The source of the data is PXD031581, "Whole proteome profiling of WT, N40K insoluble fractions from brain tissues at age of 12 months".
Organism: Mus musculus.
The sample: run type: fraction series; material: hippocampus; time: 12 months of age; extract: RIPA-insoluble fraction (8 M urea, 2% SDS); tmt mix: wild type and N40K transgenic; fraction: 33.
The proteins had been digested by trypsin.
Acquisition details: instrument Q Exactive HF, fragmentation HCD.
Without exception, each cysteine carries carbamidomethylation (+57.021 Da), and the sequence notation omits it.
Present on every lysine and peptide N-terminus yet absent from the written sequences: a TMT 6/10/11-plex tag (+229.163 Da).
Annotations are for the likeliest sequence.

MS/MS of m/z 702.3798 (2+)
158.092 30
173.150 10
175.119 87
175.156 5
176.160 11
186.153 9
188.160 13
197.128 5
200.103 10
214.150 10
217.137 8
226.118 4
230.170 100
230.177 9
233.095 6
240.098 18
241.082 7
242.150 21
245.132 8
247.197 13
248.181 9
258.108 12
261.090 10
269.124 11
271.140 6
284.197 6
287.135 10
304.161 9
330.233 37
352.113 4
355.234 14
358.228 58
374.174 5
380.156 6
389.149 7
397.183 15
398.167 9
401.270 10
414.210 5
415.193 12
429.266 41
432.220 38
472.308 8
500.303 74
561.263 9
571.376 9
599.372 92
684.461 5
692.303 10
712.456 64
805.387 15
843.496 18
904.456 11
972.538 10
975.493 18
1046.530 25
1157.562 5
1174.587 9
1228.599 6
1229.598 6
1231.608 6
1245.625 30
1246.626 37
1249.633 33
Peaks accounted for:
m/z 175.119: y1 +R
m/z 304.161: y2 +E
m/z 432.220: y3 +Q
m/z 561.263: y4 +E
m/z 692.303: y5 +M
m/z 805.387: y6 +L
m/z 904.456: y7 +V
m/z 975.493: y8 +A
m/z 1046.530: y9 +A
m/z 358.228: b1 +Q
m/z 429.266: b2 +A
m/z 500.303: b3 +A
m/z 599.372: b4 +V
m/z 712.456: b5 +L
m/z 843.496: b6 +M
m/z 972.538: b7 +E
m/z 158.092: y1-17
m/z 287.135: y2-17
m/z 414.210: y3-18
m/z 415.193: y3-17
m/z 330.233: a1
m/z 401.270: a2
m/z 472.308: a3
m/z 571.376: a4
m/z 684.461: a5
m/z 217.137: internal LM-28
m/z 233.095: internal ME-28
m/z 240.098: internal EQ-18
m/z 242.150: internal AAV
m/z 245.132: internal LM
m/z 258.108: internal EQ
m/z 261.090: internal ME
m/z 284.197: internal AVL
m/z 355.234: internal AAVL
m/z 374.174: internal LME
m/z 389.149: internal MEQ
m/z 230.170: cleaved tag
Hits:
1. QAAVLMEQER - 99%
Elemental formula: C56[13C]4H103N16[15N]O19S | Calculated monoisotopic mass: 1402.7441 Da | Cleavages seen: 9 of 9 | Organism: Mus musculus | Precursor neutral mass: 1402.745 Da